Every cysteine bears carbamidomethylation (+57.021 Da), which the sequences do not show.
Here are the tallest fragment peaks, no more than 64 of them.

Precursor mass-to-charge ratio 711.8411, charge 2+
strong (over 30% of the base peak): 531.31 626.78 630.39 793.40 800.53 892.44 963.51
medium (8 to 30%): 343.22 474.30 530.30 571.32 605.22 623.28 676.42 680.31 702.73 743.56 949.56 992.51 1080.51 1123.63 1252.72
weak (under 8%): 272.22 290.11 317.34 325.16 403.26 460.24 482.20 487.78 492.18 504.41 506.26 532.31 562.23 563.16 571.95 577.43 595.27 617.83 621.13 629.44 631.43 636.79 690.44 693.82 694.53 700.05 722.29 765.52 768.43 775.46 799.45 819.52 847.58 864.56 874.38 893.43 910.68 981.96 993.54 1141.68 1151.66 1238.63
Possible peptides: {"AVECYGIVGMASR(+10)": "high, 99%"}
Modifications: a heavy SILAC label on R13; Calculated mass: 1421.6671 Da; Intensity explained: 80%; Stretches of unproven order: none
Annotation: 343.22 -> y3; 474.30 -> y4; 531.31 -> y5; 630.39 -> y6; 743.56 -> y7; 800.53 -> y8; 963.51 -> y9; 1123.63 -> y10; 1252.72 -> y11; 626.78 -> y11++; 676.42 -> y12++; 460.24 -> b4; 623.28 -> b5; 680.31 -> b6; 793.40 -> b7; 892.44 -> b8; 949.56 -> b9; 1080.51 -> b10; 1151.66 -> b11; 1238.63 -> b12; 325.16 -> y3-H2O; 605.22 -> b5-H2O; 775.46 -> b7-H2O; 874.38 -> b8-H2O; 595.27 -> a5; 702.73 -> p-H2O++; 532.31 -> y5 M+1; 631.43 -> y6 M+1; 893.43 -> b8 M+1

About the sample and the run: Species sampled: Staphylococcus aureus subsp. aureus str. Newman. The proteins had been digested by trypsin. Fragment ions were generated by CID. Fragment m/z values are accurate only to about 0.5.